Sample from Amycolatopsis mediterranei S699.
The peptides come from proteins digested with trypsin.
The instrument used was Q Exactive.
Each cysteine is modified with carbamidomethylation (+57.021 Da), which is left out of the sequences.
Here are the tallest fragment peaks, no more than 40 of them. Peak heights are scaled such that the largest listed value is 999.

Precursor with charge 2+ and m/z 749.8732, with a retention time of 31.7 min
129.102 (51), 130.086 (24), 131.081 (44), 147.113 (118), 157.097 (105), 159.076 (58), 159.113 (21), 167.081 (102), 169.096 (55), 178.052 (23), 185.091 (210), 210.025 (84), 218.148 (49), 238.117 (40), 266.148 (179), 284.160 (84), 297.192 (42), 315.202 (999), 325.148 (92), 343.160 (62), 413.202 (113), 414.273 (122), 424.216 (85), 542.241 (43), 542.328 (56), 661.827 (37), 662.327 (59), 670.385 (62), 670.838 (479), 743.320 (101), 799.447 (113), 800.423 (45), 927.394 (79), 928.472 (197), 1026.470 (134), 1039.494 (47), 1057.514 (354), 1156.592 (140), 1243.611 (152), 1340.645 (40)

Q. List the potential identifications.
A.
* ASPSVEEEQQVPAK | very strong, 99%

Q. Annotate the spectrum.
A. 129.102 is y(1)-18, 130.086 is y(1)-17, 131.081 is a(2), 147.113 is y(1), 157.097 is internal SP-28, 159.076 is b(2), 167.081 is internal SP-18, 169.096 is internal PA, 185.091 is internal SP, 218.148 is y(2), 238.117 is b(3)-18, 266.148 is internal PSV-18, 284.160 is internal PSV, 297.192 is y(3)-18, 315.202 is y(3), 325.148 is b(4)-18, 343.160 is b(4), 413.202 is internal PSVE, 414.273 is y(4), 424.216 is b(5)-18, 542.241 is internal PSVEE, 542.328 is y(5), 661.827 is y(12)-18^2, 662.327 is y(12)-17^2, 670.385 is y(6), 670.838 is y(12)^2, 928.472 is y(8), 1039.494 is y(9)-18, 1057.514 is y(9), 1156.592 is y(10), 1243.611 is y(11)

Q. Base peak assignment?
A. For m/z 315.202, the assignment is y(3): the last 3 residues (PAK), charge 1+.

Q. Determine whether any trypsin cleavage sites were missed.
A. It has none.

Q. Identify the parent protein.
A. Alpha-ketoglutarate decarboxylase (kgd, A0A9R0P5B5), residues 835 to 848.